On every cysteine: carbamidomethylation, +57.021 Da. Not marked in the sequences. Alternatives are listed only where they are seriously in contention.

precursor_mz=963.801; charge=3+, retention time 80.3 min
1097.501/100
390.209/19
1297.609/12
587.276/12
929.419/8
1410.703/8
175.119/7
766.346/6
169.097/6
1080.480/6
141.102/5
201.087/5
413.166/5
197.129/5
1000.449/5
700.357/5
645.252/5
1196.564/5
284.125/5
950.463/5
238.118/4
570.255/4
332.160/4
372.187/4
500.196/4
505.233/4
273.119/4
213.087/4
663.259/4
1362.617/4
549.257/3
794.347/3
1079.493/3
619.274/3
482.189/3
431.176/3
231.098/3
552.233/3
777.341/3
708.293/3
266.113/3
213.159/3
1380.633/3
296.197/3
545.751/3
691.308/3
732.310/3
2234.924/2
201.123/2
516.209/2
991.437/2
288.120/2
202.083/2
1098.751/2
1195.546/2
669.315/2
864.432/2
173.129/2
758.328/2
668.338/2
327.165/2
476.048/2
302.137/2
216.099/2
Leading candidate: ETAESYLGGTVSNAVITVPAYFNDSQR
How sure: 99%
Modified residues: none | Intensity explained: 79% | Protein: Heat shock 70 kDa protein (MMYC01_202034, A0A175WDC7) | Protein's organism: Madurella mycetomatis | Neutral mass: 2888.381 Da | Order taken from the database: E1-T2, S5-L7, G8-S12, N13-A14, S25-Q26
Assignments: 1097.501 is y9 | 390.209 is y3 | 1297.609 is y11 | 929.419 is y7 | 1410.703 is y12 | 175.119 is y1 | 766.346 is y6 | 169.097 is int. PA | 1080.480 is y9-NH3 | 141.102 is int. PA-CO | 201.087 is int. AE | 413.166 is b4-H2O | 197.129 is int. VP | 1000.449 is y8 | 1196.564 is y10 | 284.125 is b3-H2O | 332.160 is int. PAY | 372.187 is int. VSNA | 500.196 is b5-H2O | 505.233 is y4 | 273.119 is int. SNA | 213.087 is b2-H2O | 663.259 is b6-H2O | 1362.617 is b14-H2O | 549.257 is y9(2+) | 794.347 is b7 | 1079.493 is y9-H2O | 619.274 is y5 | 431.176 is b4 | 231.098 is b2 | 708.293 is int. PAYFND | 213.159 is int. VI | 1380.633 is b14 | 201.123 is int. TV | 991.437 is b10-H2O | 288.120 is int. AES | 202.083 is int. SN | 1195.546 is b12 | 173.129 is int. TV-CO | 302.137 is b3 | 216.099 is int. SQ

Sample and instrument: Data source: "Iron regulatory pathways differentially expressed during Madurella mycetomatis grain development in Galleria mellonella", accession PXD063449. The sample originates from Madurella mycetomatis. Conditions of this sample: strain: MM55; material: mycelia; treatment: iron limitation; time: 7 days; medium: iron-deplete yeast nitrogen base with glucose and glutamine, pH 6.5; extract: SDS lysate, FASP tryptic digest. Enzymatic digestion was performed using trypsin. Acquired on Q Exactive with HCD.